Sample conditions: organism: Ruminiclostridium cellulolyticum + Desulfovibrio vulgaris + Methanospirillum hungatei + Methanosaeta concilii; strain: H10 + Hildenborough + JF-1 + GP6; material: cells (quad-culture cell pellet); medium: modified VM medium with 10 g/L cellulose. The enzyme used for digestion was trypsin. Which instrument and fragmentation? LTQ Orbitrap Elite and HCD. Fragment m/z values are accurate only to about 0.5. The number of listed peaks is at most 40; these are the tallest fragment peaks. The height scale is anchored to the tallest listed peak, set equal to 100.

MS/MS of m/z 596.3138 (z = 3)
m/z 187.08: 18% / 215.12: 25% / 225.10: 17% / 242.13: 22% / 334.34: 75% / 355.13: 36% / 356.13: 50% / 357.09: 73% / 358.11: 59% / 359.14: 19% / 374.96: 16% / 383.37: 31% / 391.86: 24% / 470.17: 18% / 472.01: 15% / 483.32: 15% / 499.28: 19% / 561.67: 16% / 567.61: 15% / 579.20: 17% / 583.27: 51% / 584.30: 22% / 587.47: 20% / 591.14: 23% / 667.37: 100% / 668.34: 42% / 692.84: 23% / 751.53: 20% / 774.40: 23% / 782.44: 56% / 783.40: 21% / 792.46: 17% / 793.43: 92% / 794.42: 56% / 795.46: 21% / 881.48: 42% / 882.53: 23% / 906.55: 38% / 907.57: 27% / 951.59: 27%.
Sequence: NMSHLPIIVDPSHAAGK
Confidence in the match: 99%
Elemental formula: C78H127N23O23S
Monoisotopic mass: 1785.9196 Da
Cleavages seen: 8 of 16
Order not fixed by the main ion series: N1-H4, P6-I7, P11-S12, H13-A15, G16-K17
Annotation: 187.08 [y2-NH3], 242.13 [y5²⁺], 334.34 [y7²⁺], 391.86 [y8²⁺], 470.17 [b4], 483.32 [y5], 583.27 [b5], 584.30 [b5 M+1], 667.37 [y7], 668.34 [y7 M+1], 782.44 [y8], 783.40 [y8 M+1], 792.46 [b15²⁺], 793.43 [b7], 794.42 [b7 M+1], 881.48 [y9], 882.53 [y9 M+1], 906.55 [b8], 907.57 [b8 M+1]